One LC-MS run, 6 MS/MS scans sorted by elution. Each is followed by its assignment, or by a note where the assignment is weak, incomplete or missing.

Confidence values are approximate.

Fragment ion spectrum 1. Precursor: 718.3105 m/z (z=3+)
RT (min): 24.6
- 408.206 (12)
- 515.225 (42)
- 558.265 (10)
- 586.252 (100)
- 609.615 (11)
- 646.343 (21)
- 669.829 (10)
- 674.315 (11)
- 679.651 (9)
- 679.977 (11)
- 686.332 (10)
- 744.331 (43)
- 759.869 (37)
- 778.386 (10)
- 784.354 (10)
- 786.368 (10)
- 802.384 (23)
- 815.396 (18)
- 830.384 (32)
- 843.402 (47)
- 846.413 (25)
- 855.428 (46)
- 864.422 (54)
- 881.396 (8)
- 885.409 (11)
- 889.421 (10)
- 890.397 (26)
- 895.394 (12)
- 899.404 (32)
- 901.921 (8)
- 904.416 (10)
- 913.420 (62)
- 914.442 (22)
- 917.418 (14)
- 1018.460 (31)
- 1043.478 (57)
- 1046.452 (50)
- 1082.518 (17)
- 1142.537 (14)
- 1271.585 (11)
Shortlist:
- SAVGHEYVAEVEKHS(ph)SQTD (prob. 0.40)
- SAVGHEYVAEVEKHSS(ph)QTD (prob. 0.35)
- SAVGHEYVAEVEKHSSQT(ph)D (prob. 0.15)
The peaks do not settle the modification site.
Ion assignments for the first candidate: 744.33 b7, 843.40 b8, 914.44 b9, 1043.48 b10, 1142.54 b11, 1271.59 b12, 784.35 y7-H3PO4, 899.40 y16-H3PO4 2+, 759.87 b14-H2O 2+

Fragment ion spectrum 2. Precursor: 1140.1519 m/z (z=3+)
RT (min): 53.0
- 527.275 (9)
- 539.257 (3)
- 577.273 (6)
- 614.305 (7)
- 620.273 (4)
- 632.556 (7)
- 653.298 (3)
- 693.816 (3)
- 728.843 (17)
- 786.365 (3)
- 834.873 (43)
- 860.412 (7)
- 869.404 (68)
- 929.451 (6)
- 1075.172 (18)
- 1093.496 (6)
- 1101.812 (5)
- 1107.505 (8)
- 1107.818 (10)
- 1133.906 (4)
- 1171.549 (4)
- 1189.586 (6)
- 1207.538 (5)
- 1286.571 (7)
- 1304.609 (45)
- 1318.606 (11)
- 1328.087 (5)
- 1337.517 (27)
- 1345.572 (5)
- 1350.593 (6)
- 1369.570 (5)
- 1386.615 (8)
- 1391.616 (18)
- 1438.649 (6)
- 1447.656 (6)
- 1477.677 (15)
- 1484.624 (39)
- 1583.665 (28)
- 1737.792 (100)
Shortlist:
- KALSEEMADTLEEGSAS(ph)PTSPDYSLDSPGPEK (prob. 0.65)
- KALSEEMADTLEEGSASPT(ph)SPDYSLDSPGPEK (prob. 0.10)
- KALSEEMADTLEEGS(ph)ASPTSPDYSLDSPGPEK (prob. 0.10)
- KALSEEMADTLEEGSASPTS(ph)PDYSLDSPGPEK (prob. 0.05)
The peaks do not settle the modification site.
Ion assignments for the first candidate: 527.28 y5, 614.31 y6, 929.45 y9, 1207.54 y11, 1304.61 y12, 1391.62 y13, 860.41 b8, 1189.59 b11, 1318.61 b12, 1447.66 b13, 1345.57 b25 2+, 1286.57 y12-H2O, 786.37 y15-H2O 2+, 1171.55 b11-H2O, 1107.51 prec-H3PO4 3+

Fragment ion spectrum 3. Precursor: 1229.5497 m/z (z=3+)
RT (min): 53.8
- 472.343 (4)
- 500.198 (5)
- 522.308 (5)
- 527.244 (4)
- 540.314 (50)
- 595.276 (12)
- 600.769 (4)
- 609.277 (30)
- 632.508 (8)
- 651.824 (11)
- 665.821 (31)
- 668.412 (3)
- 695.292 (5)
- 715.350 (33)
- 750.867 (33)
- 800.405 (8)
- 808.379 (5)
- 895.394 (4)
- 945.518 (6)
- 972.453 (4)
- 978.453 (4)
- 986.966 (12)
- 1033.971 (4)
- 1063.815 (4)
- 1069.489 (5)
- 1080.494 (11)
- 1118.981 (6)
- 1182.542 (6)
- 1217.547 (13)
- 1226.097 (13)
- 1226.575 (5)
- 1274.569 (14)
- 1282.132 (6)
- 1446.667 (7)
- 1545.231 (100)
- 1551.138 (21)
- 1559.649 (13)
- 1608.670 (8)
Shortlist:
- C(cam)GSGPVHISGQHLVAVEEDAES(ph)EDEEEEDVKLL (prob. 0.90)
Ion assignments: 472.34 y4, 695.29 b7, 808.38 b8, 895.39 b9, 1080.49 b11, 1217.55 b12, 609.28 b12 2+, 665.82 b13 2+, 715.35 b14 2+, 750.87 b15 2+, 800.41 b16 2+, 986.97 b19 2+, 600.77 b12-NH3 2+, 978.45 b19-NH3 2+, 1608.67 b30-H3PO4 2+

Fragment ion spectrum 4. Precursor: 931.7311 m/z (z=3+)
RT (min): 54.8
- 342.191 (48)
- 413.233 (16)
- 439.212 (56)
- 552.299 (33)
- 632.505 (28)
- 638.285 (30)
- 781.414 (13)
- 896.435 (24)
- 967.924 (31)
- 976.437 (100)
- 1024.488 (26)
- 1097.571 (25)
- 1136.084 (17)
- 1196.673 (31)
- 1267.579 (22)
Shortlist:
- DILATDDPNFS(ph)QEDQQDTQIYEK (prob. 0.85)
- DILAT(ph)DDPNFSQEDQQDTQIYEK (prob. 0.05)
The peaks do not settle the modification site.
Ion assignments for the first candidate: 439.21 y3, 552.30 y4, 781.41 y6, 896.44 y7, 1024.49 y8, 1267.58 y10, 413.23 b4, 976.44 y16-H3PO4 2+

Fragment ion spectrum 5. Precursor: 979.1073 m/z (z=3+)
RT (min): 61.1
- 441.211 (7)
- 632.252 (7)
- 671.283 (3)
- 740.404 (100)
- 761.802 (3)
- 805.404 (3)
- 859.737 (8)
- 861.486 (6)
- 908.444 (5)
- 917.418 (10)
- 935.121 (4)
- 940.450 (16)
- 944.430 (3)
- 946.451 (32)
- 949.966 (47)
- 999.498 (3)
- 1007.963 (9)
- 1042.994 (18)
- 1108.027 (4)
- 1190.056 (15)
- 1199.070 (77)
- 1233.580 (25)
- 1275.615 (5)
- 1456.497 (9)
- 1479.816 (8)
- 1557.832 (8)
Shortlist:
- DKQSPS(ph)QAN(deam)GC(cam)SDHRPIDILEMLSR (prob. 0.90)
Ion assignments: 861.49 y7, 1479.82 y12, 740.40 y12 2+, 949.97 y16 2+, 1042.99 y18 2+, 1456.50 b13, 1190.06 y21-H3PO4 2+, 1233.58 y22-H3PO4 2+, 441.21 b4-H2O, 946.45 prec-H3PO4 3+

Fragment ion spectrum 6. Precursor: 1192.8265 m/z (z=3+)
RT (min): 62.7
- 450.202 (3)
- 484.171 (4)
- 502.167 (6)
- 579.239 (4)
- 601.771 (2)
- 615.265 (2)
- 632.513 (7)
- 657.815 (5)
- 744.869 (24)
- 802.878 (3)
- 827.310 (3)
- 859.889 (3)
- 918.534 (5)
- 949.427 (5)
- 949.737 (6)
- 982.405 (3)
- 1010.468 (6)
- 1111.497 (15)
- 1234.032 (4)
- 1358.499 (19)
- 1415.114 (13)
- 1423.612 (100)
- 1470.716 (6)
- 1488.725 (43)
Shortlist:
- DSTESIPVS(ph)DEDSDAMVDDPNDEDFVPFRPR (prob. 0.55)
- anything else (prob. 0.45)
Ion assignments: 918.53 y7, 1488.73 y12, 744.87 y12 2+, 859.89 y14 2+, 1010.47 y17 2+, 1111.50 y19 2+, 1470.72 y12-H2O, 1423.61 y25-H3PO4 2+, 615.27 b6-H2O

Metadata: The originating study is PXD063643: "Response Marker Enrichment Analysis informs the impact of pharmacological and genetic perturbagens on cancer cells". Sampled organism(s): Homo sapiens. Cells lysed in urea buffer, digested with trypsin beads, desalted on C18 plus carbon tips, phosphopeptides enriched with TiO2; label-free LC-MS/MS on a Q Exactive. Sample conditions: strain: HL-60; material: acute myeloid leukaemia cell line cells; health: acute myeloid leukaemia; treatment: cytarabine; dose: 2 µM; time: 6 h; extract: phosphopeptide enrichment (TiO2). The proteins underwent trypsin digestion. These spectra were measured on Q Exactive.